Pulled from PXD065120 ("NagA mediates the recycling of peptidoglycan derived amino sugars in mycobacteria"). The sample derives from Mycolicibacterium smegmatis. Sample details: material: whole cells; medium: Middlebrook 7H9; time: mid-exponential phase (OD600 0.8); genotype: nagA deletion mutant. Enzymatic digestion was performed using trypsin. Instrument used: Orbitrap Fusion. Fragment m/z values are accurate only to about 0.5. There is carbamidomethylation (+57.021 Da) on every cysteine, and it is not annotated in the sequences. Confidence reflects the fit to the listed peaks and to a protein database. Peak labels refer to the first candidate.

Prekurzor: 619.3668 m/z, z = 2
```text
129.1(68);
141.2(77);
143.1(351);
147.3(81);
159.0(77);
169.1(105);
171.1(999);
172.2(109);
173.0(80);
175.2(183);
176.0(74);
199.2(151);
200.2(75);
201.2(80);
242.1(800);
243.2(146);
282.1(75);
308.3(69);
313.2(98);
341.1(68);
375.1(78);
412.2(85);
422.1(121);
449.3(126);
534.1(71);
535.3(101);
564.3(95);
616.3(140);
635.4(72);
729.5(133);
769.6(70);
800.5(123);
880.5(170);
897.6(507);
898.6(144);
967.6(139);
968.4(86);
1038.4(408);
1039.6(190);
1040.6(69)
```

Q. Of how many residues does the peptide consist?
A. It contains 12 residues.

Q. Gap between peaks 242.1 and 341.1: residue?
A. gap=99.0; residue=valine (V); residue mass=99.1

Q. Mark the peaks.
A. y1-H2O (129.1); a2 (143.1); y1 (147.3); b2 (171.1); b3 (242.1); a4 (313.2); b4 (341.1); y3 (375.1); y8(2+) (449.3); y5 (616.3); y6 (729.5); y7 (800.5); y8-NH3 (880.5); y8 (897.6); y8 M+1 (898.6)

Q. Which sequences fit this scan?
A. AVAVPAILQNNK 0.99

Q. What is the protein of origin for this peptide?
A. Uncharacterized protein (MSMEG_4476, A0R0R1), residues 41 to 52.